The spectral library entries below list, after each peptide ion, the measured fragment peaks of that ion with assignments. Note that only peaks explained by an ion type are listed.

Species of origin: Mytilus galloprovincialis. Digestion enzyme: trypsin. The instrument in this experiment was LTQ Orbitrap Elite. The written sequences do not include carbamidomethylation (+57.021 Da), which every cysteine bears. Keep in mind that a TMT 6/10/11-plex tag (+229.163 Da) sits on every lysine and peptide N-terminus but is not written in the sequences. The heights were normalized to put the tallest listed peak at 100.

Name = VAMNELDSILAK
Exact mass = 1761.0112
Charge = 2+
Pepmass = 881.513
#m/z  Relative intensity  assignment
1231.699  5  y9+
1089.541  24  b8+
1071.526  4  b8-H2O+
1002.512  35  b7+
887.483  5  b6+
875.533  8  y6+
774.398  19  b5+
760.511  11  y5+
746.403  14  a5+
673.477  7  y4+
645.361  13  b4+
560.395  13  y3+
531.316  17  b3+
503.323  5  a3+
472.204  3  internal NELD
447.313  19  y2+
400.276  29  b2+
376.276  22  y1+
375.132  5  internal MNE
372.281  3  a2+
329.239  40  b1+
317.128  3  internal AMN
301.244  24  a1+
230.170  100  whole tag
102.055  2  Imm-E
//
Estimated probability: 99%